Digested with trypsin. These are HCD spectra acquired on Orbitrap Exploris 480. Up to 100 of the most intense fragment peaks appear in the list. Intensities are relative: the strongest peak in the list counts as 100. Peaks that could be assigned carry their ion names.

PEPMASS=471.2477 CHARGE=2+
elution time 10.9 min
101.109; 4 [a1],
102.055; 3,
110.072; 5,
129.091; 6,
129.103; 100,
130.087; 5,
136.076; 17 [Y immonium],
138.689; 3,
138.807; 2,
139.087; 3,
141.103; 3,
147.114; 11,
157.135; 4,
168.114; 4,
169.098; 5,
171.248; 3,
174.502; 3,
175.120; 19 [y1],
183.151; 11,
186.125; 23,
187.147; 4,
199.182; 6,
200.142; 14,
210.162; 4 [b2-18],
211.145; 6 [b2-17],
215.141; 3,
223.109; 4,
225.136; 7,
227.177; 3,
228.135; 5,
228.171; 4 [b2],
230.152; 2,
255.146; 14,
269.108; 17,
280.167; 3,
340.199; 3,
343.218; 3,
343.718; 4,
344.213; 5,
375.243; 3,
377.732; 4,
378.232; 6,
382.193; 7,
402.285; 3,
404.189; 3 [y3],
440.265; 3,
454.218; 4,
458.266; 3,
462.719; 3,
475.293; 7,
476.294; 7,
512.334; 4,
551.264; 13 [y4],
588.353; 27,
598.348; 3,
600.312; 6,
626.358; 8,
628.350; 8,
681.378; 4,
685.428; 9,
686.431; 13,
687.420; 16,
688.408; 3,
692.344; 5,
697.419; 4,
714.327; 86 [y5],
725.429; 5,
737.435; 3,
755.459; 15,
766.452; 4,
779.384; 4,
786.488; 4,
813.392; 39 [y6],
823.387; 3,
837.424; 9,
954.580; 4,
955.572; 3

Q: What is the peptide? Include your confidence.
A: KVYFNDR
Match probability: 99%